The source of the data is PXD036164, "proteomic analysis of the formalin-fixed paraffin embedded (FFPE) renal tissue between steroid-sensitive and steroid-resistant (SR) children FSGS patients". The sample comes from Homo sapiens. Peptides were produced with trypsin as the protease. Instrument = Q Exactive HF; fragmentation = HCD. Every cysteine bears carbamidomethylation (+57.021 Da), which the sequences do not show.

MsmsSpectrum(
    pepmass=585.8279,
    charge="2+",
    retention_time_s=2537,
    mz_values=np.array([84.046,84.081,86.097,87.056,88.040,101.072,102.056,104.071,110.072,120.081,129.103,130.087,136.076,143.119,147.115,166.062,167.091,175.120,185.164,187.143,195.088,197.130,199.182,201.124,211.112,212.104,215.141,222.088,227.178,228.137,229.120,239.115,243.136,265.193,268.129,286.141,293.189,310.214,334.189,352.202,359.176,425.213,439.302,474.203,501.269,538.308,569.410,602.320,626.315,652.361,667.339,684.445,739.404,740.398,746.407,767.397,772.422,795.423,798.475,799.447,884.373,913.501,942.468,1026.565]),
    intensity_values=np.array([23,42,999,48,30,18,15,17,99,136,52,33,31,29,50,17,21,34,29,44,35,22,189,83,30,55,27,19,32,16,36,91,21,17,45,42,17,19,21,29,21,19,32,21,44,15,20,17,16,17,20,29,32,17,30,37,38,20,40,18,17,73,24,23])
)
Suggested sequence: (+27.99)-ISGLGLTPEQK
Chance of being right: 0.75
Matched peaks: 84.046 is immonium E-H2O, 84.081 is immonium K-NH3, 86.097 is immonium L/I, 101.072 is immonium Q, 102.056 is immonium E, 129.103 is y1-H2O, 130.087 is y1-NH3, 147.115 is y1, 197.130 is internal-LT-H2O, 201.124 is a2, 211.112 is b2-H2O, 215.141 is internal-LT, 228.137 is internal-GLG, 229.120 is b2, 268.129 is b3-H2O, 286.141 is b3, 501.269 is y4, 602.320 is y5, 652.361 is b7-H2O, 772.422 is y7